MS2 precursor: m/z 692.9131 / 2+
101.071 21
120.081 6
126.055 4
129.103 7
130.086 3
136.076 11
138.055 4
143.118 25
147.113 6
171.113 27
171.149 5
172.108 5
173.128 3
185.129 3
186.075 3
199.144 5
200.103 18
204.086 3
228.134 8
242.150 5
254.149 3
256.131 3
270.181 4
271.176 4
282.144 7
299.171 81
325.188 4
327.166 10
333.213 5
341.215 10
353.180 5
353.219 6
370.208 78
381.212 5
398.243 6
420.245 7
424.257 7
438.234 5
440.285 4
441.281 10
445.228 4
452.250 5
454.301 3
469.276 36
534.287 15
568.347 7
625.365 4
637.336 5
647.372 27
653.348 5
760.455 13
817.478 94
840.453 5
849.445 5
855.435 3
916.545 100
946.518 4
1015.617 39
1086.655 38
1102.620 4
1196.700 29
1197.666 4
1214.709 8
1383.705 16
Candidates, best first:
1) AVQAVVGILNSSVK	very strong
PTMs: none | Chemical formula: C61H109N17O19 | Calculated monoisotopic mass: 1383.8086 Da | Precursor error: +2.2 ppm | Bond coverage: 11 of 13 | Protein: Armadillo repeat-containing protein LFR (LFR, Q9LS90) | Protein positions: 291-304 | Taxon: Arabidopsis thaliana | Neutral mass: 1383.812 Da
Annotated peaks:
- y1, 147.113
- y3, 333.213
- y4, 420.245
- y5, 534.287
- y6, 647.372
- y7, 760.455
- y8, 817.478
- y9, 916.545
- y10, 1015.617
- y11, 1086.655
- y12, 1214.709
- b2, 171.113
- b3, 299.171
- b4, 370.208
- b5, 469.276
- b6, 568.347
- b7, 625.365
- y1-H2O, 129.103
- y1-NH3, 130.086
- y12-H2O, 1196.700
- b3-NH3, 282.144
- b4-NH3, 353.180
- b5-NH3, 452.250
- a2, 143.118
- a3, 271.176
- a5, 441.281
- internal VV-CO, 171.149
- internal QA-CO, 172.108
- internal VV, 199.144
- internal QA, 200.103
- internal VQ, 228.134
- internal AVV, 270.181
- internal ILN, 341.215
- imm Q, 101.071

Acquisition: Origin (species): Arabidopsis thaliana. Recorded for this sample: strain: Col-0; material: root; treatment: biotin 150 µM, 1 h; extract: streptavidin pull-down of biotinylated proteins. The digesting enzyme was trypsin. Run on Q Exactive HF. Multiply charged fragments may be listed at their singly charged m/z, since the data were charge-deconvoluted.